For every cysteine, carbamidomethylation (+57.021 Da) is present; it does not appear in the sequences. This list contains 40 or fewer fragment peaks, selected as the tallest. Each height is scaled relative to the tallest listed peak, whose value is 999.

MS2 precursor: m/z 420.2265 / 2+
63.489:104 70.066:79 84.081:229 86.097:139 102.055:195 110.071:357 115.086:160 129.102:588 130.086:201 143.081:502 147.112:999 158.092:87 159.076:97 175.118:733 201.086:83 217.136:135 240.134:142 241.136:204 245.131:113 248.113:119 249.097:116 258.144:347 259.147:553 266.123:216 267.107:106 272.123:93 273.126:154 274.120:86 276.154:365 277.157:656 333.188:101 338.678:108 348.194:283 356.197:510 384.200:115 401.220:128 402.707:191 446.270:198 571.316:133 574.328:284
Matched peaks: {"y1": 175.12, "y3": 333.19, "y4": 446.27, "y5": 574.33, "y6++": 356.20, "b3": 266.12, "y1-NH3": 158.09, "b3-H2O": 248.11, "b5-H2O++": 245.13, "imm. L/I": 86.10, "imm. H": 110.07}
Suggested sequence: GAHQLSAR
Chance of being right: 99%
Mods: none
Monoisotopic mass: 838.4409 Da
Neutral mass: 838.438 Da
Residues whose order the peaks leave open: G1-A2, S6-A7

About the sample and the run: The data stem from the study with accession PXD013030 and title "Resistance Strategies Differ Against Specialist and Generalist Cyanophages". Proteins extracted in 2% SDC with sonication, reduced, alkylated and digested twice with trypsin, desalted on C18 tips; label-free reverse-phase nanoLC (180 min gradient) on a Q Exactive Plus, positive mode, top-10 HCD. Recorded for this sample: organism: Synechococcus; treatment: cyanophage infection. Protease: trypsin. Fragmentation type: HCD.